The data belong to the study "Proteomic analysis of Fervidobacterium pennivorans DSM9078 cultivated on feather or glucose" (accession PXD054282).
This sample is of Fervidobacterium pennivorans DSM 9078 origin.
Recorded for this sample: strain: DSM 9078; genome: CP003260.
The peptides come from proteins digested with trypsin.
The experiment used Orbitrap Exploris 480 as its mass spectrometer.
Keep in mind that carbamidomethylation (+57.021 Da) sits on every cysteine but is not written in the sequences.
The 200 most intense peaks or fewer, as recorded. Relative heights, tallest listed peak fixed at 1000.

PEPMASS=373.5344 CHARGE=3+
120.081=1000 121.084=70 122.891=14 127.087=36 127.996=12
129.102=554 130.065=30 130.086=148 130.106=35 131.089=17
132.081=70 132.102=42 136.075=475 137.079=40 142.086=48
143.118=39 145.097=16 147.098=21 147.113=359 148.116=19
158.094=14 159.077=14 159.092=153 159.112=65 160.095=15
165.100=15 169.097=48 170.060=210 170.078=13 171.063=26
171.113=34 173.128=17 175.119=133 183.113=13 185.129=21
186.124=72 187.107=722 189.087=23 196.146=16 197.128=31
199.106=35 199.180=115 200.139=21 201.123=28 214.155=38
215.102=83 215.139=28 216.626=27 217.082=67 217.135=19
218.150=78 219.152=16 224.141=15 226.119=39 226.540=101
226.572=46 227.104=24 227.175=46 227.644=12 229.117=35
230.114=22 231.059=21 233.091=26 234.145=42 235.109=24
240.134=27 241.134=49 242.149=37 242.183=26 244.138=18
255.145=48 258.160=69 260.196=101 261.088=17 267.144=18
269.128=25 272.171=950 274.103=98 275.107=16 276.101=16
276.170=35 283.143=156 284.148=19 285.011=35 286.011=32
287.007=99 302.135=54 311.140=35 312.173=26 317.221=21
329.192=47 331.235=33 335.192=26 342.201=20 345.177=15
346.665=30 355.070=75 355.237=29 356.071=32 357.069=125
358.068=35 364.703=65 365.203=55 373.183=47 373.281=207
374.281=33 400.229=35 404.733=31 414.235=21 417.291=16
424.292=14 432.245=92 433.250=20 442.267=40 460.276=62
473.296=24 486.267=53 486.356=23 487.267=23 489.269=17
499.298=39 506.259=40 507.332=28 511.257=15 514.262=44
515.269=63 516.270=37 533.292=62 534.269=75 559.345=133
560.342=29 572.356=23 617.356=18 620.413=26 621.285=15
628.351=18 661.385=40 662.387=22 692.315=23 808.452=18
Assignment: FYFKTPTSK
Estimated probability: 0.99
Explained intensity: 36%
Backbone bonds with an ion: 8 of 8
Measured neutral mass: 1117.581 Da
Annotated peaks:
imm. F 120.081
imm. F iso1 121.084
y1-18 129.102
y1-17 130.086
y1-18 iso1 130.106
y1-17 iso1 131.089
imm. Y 136.075
imm. Y iso1 137.079
y1 147.113
y1 iso1 148.116
y3-18(2+) 159.092
y4(2+) 216.626
y2 234.145
a2 283.143
a2 iso1 284.148
b2 311.140
y3 335.192
y7(2+) 404.733
y4-18 414.235
y4 432.245
y4 iso1 433.250
y8(2+) 486.267
y5 533.292
y6 661.385
y6 iso1 662.387
y7 808.452
Likely interfering peptide: KPPLAIVAPGR (3+), giving y1 175.119, y3 329.192, y4 400.229, y5 499.298, b5 507.332, b6 620.413